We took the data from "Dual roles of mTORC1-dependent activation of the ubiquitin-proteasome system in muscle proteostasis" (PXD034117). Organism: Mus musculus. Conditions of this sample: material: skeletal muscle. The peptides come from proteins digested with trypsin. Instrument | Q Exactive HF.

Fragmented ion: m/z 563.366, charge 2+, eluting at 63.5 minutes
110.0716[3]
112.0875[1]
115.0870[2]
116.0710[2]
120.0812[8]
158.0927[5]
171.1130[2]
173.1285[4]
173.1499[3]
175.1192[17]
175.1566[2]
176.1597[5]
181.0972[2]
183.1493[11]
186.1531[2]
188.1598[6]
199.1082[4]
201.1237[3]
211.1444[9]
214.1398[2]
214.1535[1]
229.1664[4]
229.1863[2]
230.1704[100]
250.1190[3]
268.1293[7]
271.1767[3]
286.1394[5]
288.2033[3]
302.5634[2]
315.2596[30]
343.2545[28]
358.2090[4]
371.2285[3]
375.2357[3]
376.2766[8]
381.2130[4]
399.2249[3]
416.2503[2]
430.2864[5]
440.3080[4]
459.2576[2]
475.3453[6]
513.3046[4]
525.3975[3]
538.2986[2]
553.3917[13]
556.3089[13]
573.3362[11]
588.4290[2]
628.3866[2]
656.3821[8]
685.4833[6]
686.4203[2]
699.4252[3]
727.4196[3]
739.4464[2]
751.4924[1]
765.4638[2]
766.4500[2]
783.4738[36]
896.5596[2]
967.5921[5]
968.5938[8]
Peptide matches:
* [+229.1629]-IPIPTSLR - 0.99
Modifications: a TMT 6/10/11-plex tag on the N-terminus | Theoretical neutral mass: 1124.7120 Da | Protein: Large ribosomal subunit protein uL14m (Mrpl14, Q9D1I6) | Order not fixed by the main ion series: P4-T5
Ion assignments:
110.0716[3] unknown
112.0875[1] Imm-R-NH3
115.0870[2] unknown
116.0710[2] unknown
120.0812[8] unknown
158.0927[5] y1-NH3
171.1130[2] unknown
173.1285[4] unknown
173.1499[3] unknown
175.1192[17] y1
175.1566[2] unknown
176.1597[5] unknown
181.0972[2] unknown
183.1493[11] unknown
186.1531[2] unknown
188.1598[6] unknown
199.1082[4] unknown
201.1237[3] unknown
211.1444[9] unknown
214.1398[2] unknown
214.1535[1] unknown
229.1664[4] unknown
229.1863[2] unknown
230.1704[100] cleaved tag
250.1190[3] unknown
268.1293[7] internal-PTS-H2O
271.1767[3] y2-NH3
286.1394[5] internal-PTS
288.2033[3] y2
302.5634[2] unknown
315.2596[30] a1
343.2545[28] b1
358.2090[4] y3-NH3
371.2285[3] unknown
375.2357[3] y3
376.2766[8] unknown
381.2130[4] unknown
399.2249[3] internal-IPTS
416.2503[2] unknown
430.2864[5] unknown
440.3080[4] b2
459.2576[2] y4-NH3
475.3453[6] unknown
513.3046[4] unknown
525.3975[3] a3
538.2986[2] unknown
553.3917[13] b3
556.3089[13] y5-NH3
573.3362[11] y5
588.4290[2] unknown
628.3866[2] unknown
656.3821[8] unknown
685.4833[6] unknown
686.4203[2] y6
699.4252[3] unknown
727.4196[3] unknown
739.4464[2] unknown
751.4924[1] b5
765.4638[2] y7-H2O
766.4500[2] y7-NH3
783.4738[36] y7
896.5596[2] unknown
967.5921[5] unknown
968.5938[8] unknown